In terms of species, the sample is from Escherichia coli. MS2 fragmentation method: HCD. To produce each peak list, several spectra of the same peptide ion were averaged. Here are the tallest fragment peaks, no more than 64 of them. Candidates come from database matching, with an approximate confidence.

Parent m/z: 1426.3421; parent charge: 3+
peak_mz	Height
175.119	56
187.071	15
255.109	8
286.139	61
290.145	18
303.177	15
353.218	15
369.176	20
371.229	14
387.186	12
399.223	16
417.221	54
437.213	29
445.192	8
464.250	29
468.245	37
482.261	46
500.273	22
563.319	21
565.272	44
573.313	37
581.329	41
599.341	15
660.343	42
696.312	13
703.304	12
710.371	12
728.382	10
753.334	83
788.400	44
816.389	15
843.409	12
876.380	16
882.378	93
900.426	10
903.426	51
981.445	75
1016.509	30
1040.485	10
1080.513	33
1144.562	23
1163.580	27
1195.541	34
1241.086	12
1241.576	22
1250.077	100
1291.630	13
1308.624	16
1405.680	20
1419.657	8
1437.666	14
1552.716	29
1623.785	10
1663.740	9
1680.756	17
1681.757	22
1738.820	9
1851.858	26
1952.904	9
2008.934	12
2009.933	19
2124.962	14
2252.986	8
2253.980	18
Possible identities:
1. EGVITVEDGTGLQDELDVVEGM(+15.99)QFDRGYLSPYFIN(+0.98)KPE 60%
Assignments:
286.139: b(3)+
482.261: b(5)-H2O+
581.329: b(6)-H2O+
1195.541: y(20)-NH3++
500.273: b(5)+
399.223: b(4)+
599.341: b(6)+
187.071: b(2)+
371.229: a(4)+
843.409: b(8)+
710.371: b(7)-H2O+
728.382: b(7)+
1040.485: b(11)-H2O+
900.426: b(9)+
1952.904: b(35)++
445.192: int TVED